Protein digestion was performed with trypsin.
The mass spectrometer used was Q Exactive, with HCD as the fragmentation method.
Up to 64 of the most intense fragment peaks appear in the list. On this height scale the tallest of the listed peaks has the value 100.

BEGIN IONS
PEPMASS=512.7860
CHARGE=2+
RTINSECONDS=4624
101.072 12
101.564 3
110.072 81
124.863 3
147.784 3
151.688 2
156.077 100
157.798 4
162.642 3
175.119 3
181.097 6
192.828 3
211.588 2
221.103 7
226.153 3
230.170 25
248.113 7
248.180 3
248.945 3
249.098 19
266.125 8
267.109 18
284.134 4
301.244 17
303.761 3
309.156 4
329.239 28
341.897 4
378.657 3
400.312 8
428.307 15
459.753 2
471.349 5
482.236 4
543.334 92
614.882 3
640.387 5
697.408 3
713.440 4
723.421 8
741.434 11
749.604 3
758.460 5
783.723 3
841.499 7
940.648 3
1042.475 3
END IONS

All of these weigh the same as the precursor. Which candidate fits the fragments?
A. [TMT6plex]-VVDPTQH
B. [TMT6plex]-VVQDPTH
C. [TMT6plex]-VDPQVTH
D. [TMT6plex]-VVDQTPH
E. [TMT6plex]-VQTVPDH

A - [TMT6plex]-VVDPTQH.

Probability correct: 99%
Matched peaks:
| m/z | ion |
|---|---|
| 156.077 | y1 |
| 543.334 | b3 |
| 110.072 | H immonium |
| 329.239 | b1 |
| 230.170 | cleaved tag |
| 267.109 | y2-NH3 |
| 301.244 | a1 |
| 428.307 | b2 |
| 101.072 | Q immonium |
| 741.434 | b5 |
| 266.125 | y2-H2O |
| 400.312 | a2 |
| 723.421 | b5-H2O |
| 640.387 | b4 |
| 713.440 | a5 |
| 482.236 | y4 |
| 284.134 | y2 |